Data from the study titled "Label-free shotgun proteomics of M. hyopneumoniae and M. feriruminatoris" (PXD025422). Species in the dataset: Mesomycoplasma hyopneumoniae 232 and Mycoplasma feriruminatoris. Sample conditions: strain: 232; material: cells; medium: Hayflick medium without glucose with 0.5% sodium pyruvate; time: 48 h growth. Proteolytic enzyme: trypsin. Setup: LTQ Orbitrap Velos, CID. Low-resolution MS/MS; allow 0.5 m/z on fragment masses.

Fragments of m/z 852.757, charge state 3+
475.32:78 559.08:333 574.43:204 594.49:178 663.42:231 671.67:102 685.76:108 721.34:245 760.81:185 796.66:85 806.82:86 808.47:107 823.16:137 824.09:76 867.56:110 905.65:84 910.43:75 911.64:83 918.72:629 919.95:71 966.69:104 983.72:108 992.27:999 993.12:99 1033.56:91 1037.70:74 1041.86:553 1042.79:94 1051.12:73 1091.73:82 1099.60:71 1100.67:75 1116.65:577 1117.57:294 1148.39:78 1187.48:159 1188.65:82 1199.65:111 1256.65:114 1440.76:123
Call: FDLVVFPAFYGIAPDIQGENSEK (90%)
Mods: none
Formula: C120H174N26O36
Calculated mass: 2555.2584 Da
Share of listed intensity explained: 74%
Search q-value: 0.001
Measured neutral mass: 2555.249 Da
Peaks accounted for:
m/z 992.27: y18^2+
m/z 918.72: y17^2+
m/z 1116.65: y10
m/z 1041.86: y19^2+
m/z 559.08: y10^2+
m/z 1117.57: y10 iso1
m/z 721.34: b6
m/z 663.42: y6
m/z 574.43: b5
m/z 760.81: y14^2+ or b14-H2O^2+
m/z 594.49: y11^2+
m/z 1187.48: y11
m/z 1440.76: b13
m/z 1256.65: b11
m/z 1199.65: b10
m/z 685.76: b12^2+
m/z 1188.65: y11 iso1
m/z 475.32: b4
m/z 1099.60: y10-NH3